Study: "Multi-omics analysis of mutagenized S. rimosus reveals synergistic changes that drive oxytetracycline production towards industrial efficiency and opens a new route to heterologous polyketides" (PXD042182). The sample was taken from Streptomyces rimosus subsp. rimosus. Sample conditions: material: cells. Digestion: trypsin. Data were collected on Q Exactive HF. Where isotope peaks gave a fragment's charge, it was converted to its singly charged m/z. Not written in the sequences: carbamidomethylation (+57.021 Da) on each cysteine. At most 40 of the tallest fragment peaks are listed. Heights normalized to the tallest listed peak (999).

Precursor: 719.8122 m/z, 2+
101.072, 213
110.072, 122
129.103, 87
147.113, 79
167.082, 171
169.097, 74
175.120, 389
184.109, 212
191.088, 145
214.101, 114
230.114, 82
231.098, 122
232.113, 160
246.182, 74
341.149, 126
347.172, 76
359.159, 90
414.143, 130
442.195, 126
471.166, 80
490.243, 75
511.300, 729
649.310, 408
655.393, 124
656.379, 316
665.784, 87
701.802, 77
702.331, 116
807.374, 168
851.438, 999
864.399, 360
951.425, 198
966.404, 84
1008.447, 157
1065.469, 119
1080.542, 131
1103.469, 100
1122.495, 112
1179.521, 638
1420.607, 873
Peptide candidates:
  QMGGGGSGSAGGGMATR (0.99)
Modified residues: none
Theoretical neutral mass: 1437.6089 Da
Precursor mass error: +0.7 ppm
Bonds covered: 9 of 16
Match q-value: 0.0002
Species: Streptomyces rimosus
Neutral mass: 1437.610 Da
Ions assigned: 175.12: y(1) +R, 649.31: y(7), 807.37: y(9) +SA, 864.40: y(10) +G, 951.43: y(11) +S, 1008.45: y(12) +G, 1065.47: y(13) +G, 1122.50: y(14) +G, 1179.52: y(15) +G, 702.33: y(8)-18, 414.14: b(5)-17, 471.17: b(6)-17, 101.07: a(1), 232.11: a(2)